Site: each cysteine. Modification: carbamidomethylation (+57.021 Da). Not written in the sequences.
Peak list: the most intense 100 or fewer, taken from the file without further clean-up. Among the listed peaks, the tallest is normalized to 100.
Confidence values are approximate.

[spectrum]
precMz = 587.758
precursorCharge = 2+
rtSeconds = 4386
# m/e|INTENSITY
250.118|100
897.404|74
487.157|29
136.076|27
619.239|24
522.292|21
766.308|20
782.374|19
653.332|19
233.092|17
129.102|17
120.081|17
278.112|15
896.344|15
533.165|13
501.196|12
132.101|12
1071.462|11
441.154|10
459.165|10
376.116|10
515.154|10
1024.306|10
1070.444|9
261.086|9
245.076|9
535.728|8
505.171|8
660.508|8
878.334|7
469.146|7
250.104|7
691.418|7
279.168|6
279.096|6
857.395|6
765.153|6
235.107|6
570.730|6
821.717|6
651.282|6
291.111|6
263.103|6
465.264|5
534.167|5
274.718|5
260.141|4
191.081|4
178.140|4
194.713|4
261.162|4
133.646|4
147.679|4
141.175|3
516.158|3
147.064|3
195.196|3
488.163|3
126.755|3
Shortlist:
* NYDEMKDFI	75%
* NYDEMKDFL	20%
These differ only by I and L, which have the same mass.
Measured neutral mass: 1173.501 Da
Fragment assignments for the leading candidate: 250.118 is a2, 897.404 is y7, 136.076 is imm(Y), 522.292 is y4, 782.374 is y6, 653.332 is y5, 120.081 is imm(F), 278.112 is b2, 896.344 is b7, 132.101 is y1, 376.116 is b3-NH3, 261.086 is b2-NH3, 245.076 is internal-DE, 878.334 is b7-H2O, 279.168 is y2, 279.096 is internal-YD, 235.107 is internal-DF-CO, 263.103 is internal-DF, 260.141 is internal-MK, 261.162 is y2-H2O

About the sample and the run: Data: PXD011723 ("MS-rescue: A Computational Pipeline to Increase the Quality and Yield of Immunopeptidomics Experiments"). The sample material stems from Homo sapiens. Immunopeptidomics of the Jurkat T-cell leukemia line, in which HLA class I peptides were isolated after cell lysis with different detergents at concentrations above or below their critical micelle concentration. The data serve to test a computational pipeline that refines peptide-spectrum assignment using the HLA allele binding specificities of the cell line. Conditions of this sample: strain: Jurkat; material: cells; health: T-cell acute lymphoblastic leukemia; treatment: lysis with Triton X-100; dose: 0.113% (w/v); detergent concentration: high relative to critical micelle concentration; extract: HLA class I immunoprecipitation (W6/32); fraction: pooled odd fractions. Sample preparation did not include digestion with a protease. Which instrument? Orbitrap Fusion Lumos.